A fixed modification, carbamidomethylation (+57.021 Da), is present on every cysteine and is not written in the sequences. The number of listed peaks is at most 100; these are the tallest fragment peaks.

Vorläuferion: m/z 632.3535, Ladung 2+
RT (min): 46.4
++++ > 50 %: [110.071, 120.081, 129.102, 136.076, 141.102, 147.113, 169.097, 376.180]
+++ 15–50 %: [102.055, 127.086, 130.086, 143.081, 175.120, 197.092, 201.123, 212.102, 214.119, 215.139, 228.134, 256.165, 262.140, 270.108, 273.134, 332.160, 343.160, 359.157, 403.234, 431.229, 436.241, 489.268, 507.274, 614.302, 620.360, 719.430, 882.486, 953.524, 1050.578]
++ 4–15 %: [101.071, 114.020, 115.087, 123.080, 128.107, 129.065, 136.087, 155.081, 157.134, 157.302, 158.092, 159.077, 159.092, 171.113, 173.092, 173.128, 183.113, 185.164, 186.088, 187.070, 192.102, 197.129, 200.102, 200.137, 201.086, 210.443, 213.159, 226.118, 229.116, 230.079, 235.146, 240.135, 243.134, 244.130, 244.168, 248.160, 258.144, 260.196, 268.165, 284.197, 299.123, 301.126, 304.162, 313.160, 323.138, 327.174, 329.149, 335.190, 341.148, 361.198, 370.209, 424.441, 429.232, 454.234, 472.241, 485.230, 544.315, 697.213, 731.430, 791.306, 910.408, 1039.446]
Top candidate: VNPAYVIATSTK
Chance of being right: 99%
Alternative assignments: nothing close
Mods: none
Chemical formula: C57H94N14O18
Mass error: +4.3 ppm
Backbone bonds with an ion: 10 of 11
Protein's organism: Phaeodactylum tricornutum
Order not shown by the fragments: V1-N2
Identified fragments:
129.102,y1-H2O
130.086,y1-NH3
136.076,imm Y
147.113,y1
197.092,b2-NH3
214.119,b2
248.160,y2
284.197,int(VIA)
332.160,int(PAY)
335.190,y3
431.229,int(PAYV)
436.241,y4
489.268,y5-H2O
507.274,y5
544.315,int(PAYVI)
620.360,y6
719.430,y7
882.486,y8
953.524,y9
1050.578,y10

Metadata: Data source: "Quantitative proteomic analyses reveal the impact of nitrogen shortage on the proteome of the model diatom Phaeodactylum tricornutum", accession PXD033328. The biological material was derived from Phaeodactylum tricornutum. Conditions of this sample: strain: Pt1 CCMP2561; material: cells; time: 7 days. Digestion: trypsin. Instrument = Q Exactive HF; fragmentation = HCD.